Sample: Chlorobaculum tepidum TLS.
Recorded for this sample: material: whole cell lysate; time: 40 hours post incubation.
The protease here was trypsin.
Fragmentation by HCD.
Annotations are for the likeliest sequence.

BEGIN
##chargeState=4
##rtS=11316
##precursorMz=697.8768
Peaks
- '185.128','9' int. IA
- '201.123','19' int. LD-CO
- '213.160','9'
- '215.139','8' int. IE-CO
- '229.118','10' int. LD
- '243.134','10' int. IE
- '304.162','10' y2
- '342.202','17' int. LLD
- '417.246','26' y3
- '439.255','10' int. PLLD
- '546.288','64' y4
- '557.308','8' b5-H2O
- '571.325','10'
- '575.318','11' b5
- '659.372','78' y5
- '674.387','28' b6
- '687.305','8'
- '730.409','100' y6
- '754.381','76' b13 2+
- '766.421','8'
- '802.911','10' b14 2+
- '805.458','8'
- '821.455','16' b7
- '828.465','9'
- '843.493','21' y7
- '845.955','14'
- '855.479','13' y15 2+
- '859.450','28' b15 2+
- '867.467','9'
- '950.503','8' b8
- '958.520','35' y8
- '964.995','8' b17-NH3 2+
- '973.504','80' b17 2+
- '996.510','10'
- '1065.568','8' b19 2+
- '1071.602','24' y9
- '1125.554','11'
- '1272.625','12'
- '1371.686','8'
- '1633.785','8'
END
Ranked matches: {"KIAFDVFEETGRNPLLDIAIELER": "99%"}
PTMs: none; Error: -0.9 ppm; Share of listed intensity explained: 86%; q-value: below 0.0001; Measured neutral mass: 2787.478 Da; Order not fixed by the main ion series: K1-D5, T10-N13, E23-R24